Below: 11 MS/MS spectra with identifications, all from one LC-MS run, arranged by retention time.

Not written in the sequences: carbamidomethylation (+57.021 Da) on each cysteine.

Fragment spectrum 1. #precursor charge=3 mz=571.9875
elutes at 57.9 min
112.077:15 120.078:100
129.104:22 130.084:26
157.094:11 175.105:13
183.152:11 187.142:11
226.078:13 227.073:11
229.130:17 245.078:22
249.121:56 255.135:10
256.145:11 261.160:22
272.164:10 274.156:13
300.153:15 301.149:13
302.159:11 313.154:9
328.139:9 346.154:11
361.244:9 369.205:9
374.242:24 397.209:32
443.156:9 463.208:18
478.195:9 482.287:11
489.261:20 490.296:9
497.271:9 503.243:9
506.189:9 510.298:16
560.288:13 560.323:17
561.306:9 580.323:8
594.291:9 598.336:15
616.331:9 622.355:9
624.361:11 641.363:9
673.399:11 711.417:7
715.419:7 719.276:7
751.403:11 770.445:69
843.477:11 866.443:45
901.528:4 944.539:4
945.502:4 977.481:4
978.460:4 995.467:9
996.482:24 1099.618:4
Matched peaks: y3 261.160 | y4 374.242 | y5 489.261 | y7 673.399 | y8 770.445 | b5 503.243 | b6 616.331 | y1-H2O 129.104 | y1-NH3 130.084 | b6-NH3++ 300.153 | b7-H2O 711.417 | a2 175.105 | int. SQP 313.154 | int. PLAD 397.209 | int. PLADI 510.298
Top hit: TTGDKILSQPLADIGGK
How sure: fairly confident
Cleavages seen: 7 of 16
Order taken from the database: T1-K5, L7-Q9, L11-A12, G15-K17

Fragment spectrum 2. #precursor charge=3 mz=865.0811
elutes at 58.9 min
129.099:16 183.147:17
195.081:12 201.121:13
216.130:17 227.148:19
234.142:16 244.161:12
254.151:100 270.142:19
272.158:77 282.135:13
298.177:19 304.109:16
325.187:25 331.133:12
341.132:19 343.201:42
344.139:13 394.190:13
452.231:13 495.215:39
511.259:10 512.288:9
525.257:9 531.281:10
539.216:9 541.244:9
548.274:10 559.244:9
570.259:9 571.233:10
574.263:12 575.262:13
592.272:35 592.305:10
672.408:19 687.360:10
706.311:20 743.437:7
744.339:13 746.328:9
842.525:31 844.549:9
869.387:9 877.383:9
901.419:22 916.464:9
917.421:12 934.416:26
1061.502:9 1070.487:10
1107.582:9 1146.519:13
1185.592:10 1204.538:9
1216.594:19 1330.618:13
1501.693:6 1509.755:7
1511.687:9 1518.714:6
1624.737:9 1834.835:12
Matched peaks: y2 234.142 | y4 495.215 | y5 592.272 | y6 706.311 | y8 934.416 | y15++ 869.387 | y16 1834.835 | b3 272.158 | b4 343.201 | y2-H2O 216.130 | y5-H2O 574.263 | b3-H2O 254.151 | b4-H2O 325.187 | a3 244.161 | int. SL 201.121 | int. SPL 298.177 | int. SES 304.109 | int. PMNPT 541.244
Top hit: ASLAISESPLGTCTRDPMNPTCSK
How sure: fairly confident
Cleavages seen: 9 of 23
Order taken from the database: A1-L3, I5-S8, L10-D16, P17-M18, T21-C22, S23-K24

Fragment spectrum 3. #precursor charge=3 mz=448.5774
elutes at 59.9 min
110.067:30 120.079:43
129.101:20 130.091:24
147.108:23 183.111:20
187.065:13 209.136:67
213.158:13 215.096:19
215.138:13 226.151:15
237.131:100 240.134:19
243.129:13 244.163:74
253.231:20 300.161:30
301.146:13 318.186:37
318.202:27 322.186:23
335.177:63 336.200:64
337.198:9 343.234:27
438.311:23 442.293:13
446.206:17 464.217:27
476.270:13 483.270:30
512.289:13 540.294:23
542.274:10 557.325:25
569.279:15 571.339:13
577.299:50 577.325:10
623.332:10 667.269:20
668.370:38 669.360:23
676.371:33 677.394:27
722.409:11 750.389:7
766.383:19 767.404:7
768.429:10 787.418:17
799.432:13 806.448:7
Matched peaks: y3 335.177 | y4 464.217 | y5 577.299 | y6 676.371 | b2 237.131 | b3 336.200 | b4 483.270 | b5 540.294 | y1-H2O 129.101 | y4-H2O 446.206 | b2-H2O++ 110.067 | b7-NH3 750.389 | a2 209.136 | int. VI 213.158 | imm. F 120.079
Top hit: HVVFGQVIEGMK
How sure: confident
Cleavages seen: 8 of 11
Order taken from the database: H1-V2, G10-K12

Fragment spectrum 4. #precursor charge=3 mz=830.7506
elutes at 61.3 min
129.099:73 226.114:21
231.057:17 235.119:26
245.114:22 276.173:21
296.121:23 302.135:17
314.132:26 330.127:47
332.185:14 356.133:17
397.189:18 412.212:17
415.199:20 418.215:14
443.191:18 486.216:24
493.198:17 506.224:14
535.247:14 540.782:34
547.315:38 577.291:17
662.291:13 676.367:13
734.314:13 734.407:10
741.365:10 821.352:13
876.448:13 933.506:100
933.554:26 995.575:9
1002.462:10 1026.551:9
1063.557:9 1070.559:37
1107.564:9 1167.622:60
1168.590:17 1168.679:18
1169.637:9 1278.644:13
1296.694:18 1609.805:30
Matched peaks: y5 547.315 | y6 676.367 | y9 933.506 | y10 1070.559 | y11 1167.622 | y15 1609.805 | b2 276.173 | b4 506.224 | y12-H2O 1278.644 | int. EAT 302.135 | int. DDVY 493.198
Top hit: FKDDVYLPTDEPHGSIEATLSR
How sure: fairly confident
Cleavages seen: 8 of 21
Order taken from the database: F1-K2, V5-L7, P8-E11, G14-I16, A18-R22

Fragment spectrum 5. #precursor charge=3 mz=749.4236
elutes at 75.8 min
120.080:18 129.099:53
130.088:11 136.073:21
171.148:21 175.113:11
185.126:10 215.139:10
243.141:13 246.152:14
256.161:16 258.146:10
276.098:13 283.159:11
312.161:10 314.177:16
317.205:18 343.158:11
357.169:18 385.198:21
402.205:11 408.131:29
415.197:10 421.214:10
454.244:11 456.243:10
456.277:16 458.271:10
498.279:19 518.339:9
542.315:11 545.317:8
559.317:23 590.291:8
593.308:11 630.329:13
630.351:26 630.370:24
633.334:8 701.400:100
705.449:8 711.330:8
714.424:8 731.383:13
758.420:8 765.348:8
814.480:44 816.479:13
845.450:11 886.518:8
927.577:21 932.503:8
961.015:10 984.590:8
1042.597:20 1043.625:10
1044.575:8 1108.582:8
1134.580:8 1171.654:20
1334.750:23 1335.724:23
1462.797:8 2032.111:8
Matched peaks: y2 246.152 | y5 559.317 | y6 630.351 | y7 701.400 | y8 814.480 | y9 927.577 | y10 1042.597 | y11 1171.654 | y13 1462.797 | b4 456.277 | y14-H2O++ 758.420 | a2 171.148 | int. VTG 258.146 | imm. Y 136.073
Top hit: VVKEVTGAKYEDLLAAIEAAR
How sure: confident
Cleavages seen: 10 of 20
Order taken from the database: V1-E4, V5-A8, K9-Y10, I17-A19, A20-R21

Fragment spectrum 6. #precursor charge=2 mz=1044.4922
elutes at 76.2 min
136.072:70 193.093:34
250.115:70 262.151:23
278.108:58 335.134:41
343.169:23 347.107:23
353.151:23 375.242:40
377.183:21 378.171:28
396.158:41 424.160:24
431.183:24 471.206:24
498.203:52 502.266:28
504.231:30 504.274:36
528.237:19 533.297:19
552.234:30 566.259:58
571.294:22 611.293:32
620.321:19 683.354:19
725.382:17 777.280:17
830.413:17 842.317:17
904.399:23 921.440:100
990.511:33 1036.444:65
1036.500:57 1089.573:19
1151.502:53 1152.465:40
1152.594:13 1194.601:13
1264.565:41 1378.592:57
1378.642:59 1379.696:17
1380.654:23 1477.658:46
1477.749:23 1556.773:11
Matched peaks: y2 262.151 | y3 375.242 | y4 504.274 | y7 921.440 | y8 1036.444 | y10 1264.565 | y11 1378.592 | y12 1477.658 | b5 611.293 | y7-NH3 904.399 | int. GYN 335.134 | int. NYV 377.183
Top hit: LGYNYVNIDDCWAEISR
How sure: confident
Cleavages seen: 8 of 16
Order taken from the database: L1-Y5, I8-D9, C11-A13, S16-R17

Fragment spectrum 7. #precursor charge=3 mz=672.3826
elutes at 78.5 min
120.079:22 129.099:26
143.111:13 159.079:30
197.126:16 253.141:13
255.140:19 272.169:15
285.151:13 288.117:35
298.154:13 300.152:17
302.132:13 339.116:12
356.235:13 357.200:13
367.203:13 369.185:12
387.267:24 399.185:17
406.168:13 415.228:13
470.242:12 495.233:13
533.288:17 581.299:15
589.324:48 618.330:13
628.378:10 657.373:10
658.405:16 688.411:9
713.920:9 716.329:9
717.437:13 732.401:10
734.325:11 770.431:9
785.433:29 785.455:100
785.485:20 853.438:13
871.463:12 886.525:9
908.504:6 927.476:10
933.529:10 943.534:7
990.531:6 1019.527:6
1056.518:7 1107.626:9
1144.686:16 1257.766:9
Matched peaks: y3 387.267 | y5 589.324 | y6 688.411 | y7 785.455 | y10 1144.686 | y11 1257.766 | b2 159.079 | b3 288.117 | b9 871.463 | b9-H2O 853.438 | imm. F 120.079
Top hit: TGEIGDGKIFVLPVSDVIR
How sure: fairly confident
Cleavages seen: 8 of 18
Order taken from the database: T1-G2, I4-K8, F10-L12, S15-D16, V17-R19

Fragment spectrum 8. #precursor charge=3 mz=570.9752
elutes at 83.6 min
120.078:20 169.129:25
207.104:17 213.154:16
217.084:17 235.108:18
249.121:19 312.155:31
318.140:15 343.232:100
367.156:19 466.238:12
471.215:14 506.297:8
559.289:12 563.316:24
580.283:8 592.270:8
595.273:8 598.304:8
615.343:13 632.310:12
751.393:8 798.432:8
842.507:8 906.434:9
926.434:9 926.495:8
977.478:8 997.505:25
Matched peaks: y3 343.232 | y4 506.297 | y5 563.316 | y9 997.505 | b6 615.343
Top hit: VDTLVSVAESFGYPVK
How sure: fairly confident
Cleavages seen: 5 of 15
Order taken from the database: V1-S6, A8-F11, P14-K16

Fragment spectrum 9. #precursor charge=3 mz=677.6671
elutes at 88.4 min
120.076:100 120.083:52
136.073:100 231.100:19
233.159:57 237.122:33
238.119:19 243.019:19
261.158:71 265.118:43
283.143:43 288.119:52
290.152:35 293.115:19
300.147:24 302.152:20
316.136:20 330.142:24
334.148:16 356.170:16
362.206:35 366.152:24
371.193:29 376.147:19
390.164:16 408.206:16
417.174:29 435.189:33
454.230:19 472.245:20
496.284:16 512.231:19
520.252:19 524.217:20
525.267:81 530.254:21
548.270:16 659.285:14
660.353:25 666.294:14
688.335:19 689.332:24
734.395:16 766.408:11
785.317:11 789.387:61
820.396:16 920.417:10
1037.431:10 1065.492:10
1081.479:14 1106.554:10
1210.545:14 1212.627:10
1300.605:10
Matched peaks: y4 525.267 | y5 688.335 | y6 789.387 | y8 1081.479 | b2 261.158 | b3 362.206 | b5 548.270 | y9-H2O 1210.545 | b5-H2O 530.254 | int. TAD 288.119 | int. AAF 290.152 | int. ADIA 371.193 | int. FTAD 435.189 | imm. F 120.083 | imm. Y 136.073
Top hit: LFTADIAAFYETYYTNK
How sure: fairly confident
Cleavages seen: 7 of 16
Order taken from the database: L1-F2, A4-D5, I6-F9, Y10-E11, Y14-K17

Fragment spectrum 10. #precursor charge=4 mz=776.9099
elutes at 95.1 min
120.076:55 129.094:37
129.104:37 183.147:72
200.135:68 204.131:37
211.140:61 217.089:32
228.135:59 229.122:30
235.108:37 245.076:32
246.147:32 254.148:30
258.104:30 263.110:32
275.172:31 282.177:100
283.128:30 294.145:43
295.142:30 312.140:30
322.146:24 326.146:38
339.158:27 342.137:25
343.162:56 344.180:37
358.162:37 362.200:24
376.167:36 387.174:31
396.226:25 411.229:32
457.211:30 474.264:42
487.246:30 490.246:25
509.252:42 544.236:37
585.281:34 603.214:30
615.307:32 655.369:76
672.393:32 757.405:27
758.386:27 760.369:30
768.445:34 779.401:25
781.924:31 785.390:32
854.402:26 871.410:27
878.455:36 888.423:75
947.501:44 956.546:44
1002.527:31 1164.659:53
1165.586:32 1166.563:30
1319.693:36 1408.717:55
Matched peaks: y2 204.131 | y3 275.172 | y4 362.200 | y11 1164.659 | y13 1408.717 | b2 228.135 | b3 343.162 | b7 760.369 | b9 888.423 | y1-H2O 129.104 | b5-NH3 544.236 | b9-NH3 871.410 | a2 200.135
Top hit: NIDFAQAAGLPLAIETADEGLVRTEFSAGK
How sure: fairly confident
Cleavages seen: 9 of 29
Order taken from the database: N1-I2, F4-A7, A8-G9, L10-A17, D18-E19, G20-F26, G29-K30

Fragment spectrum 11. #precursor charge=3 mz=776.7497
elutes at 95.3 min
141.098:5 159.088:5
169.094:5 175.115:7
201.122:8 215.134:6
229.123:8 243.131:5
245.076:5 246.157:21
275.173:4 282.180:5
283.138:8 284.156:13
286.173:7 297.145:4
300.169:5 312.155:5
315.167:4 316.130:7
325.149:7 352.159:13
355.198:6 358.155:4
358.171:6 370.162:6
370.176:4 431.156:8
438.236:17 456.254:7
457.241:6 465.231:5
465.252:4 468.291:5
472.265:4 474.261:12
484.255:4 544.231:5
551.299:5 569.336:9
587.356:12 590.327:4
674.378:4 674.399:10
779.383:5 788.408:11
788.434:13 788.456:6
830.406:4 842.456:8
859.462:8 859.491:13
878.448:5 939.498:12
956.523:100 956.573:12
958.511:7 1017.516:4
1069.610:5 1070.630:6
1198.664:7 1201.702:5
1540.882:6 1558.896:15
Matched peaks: y2 246.157 | y5 587.356 | y7 788.434 | y8 859.462 | y9 956.523 | y10 1069.610 | y11 1198.664 | b5 474.261 | y3-NH3 358.171 | y4-NH3 457.241 | y4-NH3++ 229.123 | y9-NH3 939.498 | b5-H2O 456.254 | b6-H2O 569.336 | int. NSI 315.167 | int. WE 316.130 | int. PANS 370.176 | int. WED 431.156
Top hit: TSITALWEDIEIPANSIVEAR
How sure: fairly confident
Cleavages seen: 8 of 20
Order taken from the database: T1-A5, L6-I10, N15-S16, I17-E19, A20-R21

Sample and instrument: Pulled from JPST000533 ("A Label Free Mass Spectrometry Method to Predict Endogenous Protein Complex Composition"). The biological material was derived from Arabidopsis thaliana. Digestion enzyme: trypsin.